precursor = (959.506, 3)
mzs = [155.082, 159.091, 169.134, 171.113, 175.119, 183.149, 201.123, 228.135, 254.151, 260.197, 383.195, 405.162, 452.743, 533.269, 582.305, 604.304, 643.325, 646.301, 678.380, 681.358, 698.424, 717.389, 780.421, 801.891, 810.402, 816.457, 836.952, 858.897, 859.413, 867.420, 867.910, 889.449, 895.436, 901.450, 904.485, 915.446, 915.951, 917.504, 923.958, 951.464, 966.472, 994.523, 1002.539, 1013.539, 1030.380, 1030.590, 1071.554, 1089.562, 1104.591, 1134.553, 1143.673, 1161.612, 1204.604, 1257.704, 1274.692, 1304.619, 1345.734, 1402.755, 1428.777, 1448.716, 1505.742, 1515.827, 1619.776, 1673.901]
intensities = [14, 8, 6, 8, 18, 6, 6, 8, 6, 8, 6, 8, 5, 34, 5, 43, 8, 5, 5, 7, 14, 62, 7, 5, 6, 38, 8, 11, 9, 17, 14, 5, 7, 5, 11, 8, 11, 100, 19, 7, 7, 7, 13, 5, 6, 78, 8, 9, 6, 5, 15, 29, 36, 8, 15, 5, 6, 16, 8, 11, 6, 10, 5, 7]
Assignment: GPVENLAAHLSDPFGNNLLTVIAGTAER
Match probability: 99%
Modified residues: none
Elemental formula: C126H202N36O41
Monoisotopic mass: 2875.4828 Da
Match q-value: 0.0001
Measured neutral mass: 2875.496 Da
Order not fixed by the main ion series: G1-P2, N5-A7, A8-H9, P13-F14, G24-E27
Peak labels:
mz,ion
155.082,b2
175.119,y1
201.123,int LS
228.135,int NL
254.151,b3
383.195,b4
533.269,y5
604.304,y6
681.358,b7
717.389,y7
801.891,b16-NH3^2
810.402,b16^2
816.457,y8
836.952,y16^2
858.897,b17-NH3^2
867.420,b17^2
889.449,b9
915.446,b18-NH3^2
915.951,b18-NH3^2 iso1
917.504,y9
923.958,b18^2
994.523,y19^2
1002.539,b10
1030.590,y10
1071.554,b11-H2O
1089.562,b11
1143.673,y11
1204.604,b12
1257.704,y12
1428.777,y14
1448.716,b14
1505.742,b15
1619.776,b16

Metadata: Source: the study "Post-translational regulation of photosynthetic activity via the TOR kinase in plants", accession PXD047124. Derived from Nicotiana benthamiana. Sample details: material: leaf; treatment: biotin labelling; time: 2 h; extract: streptavidin enrichment of biotinylated proteins. The protease here was trypsin. Fragmentation: HCD; instrument: Q Exactive.